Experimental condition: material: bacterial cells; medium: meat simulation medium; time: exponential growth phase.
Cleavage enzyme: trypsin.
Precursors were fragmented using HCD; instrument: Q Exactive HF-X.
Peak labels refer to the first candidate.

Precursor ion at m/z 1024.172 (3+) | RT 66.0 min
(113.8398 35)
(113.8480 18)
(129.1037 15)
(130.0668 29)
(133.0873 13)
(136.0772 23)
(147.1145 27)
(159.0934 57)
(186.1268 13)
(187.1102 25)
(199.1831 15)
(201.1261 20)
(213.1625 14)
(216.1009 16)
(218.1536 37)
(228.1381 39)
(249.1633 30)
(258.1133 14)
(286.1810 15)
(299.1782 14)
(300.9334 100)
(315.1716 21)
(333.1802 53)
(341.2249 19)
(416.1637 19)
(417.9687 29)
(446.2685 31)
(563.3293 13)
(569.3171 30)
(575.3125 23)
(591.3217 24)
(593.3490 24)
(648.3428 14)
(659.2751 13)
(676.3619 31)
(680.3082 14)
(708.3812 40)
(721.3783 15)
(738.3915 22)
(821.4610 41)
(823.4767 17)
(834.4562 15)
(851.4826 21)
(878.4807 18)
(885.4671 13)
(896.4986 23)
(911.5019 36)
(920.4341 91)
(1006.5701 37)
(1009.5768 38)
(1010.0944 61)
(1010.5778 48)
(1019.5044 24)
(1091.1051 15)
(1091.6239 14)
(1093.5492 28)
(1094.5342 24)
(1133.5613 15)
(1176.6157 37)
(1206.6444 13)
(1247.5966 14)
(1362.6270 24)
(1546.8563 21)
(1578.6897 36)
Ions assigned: 920.4341: y8, 159.0934: Imm-W, 333.1802: y3, 1176.6157: b10-NH3, 218.1536: y2, 1578.6897: y14, 676.3619: y6, 446.2685: y4, 249.1633: a2, 147.1145: y1, 1019.5044: y9, 1362.6270: y12, 591.3217: b5, 575.3125: y5, 136.0772: Imm-Y, 738.3915: b6, 315.1716: y3-H2O, 851.4826: b7, 201.1261: y2-NH3, 341.2249: internal LLN, 416.1637: internal NDW, 1133.5613: y10, 834.4562: b7-NH3, 129.1037: y1-H2O, 1247.5966: y11, 563.3293: a5
Leading candidate: LYTNVFLLNDWLSEDNNVDETEIDAK (99%)
Modifications: none
Chemical formula: C136H204N32O49
Calculated mass: 3069.4455 Da
Intensity explained: 43%
Bond coverage: 15 of 25
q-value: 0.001
Observed mass: 3069.494 Da
Residues the ladder does not order: L1-V5, L8-L12, S13-E14, D19-E20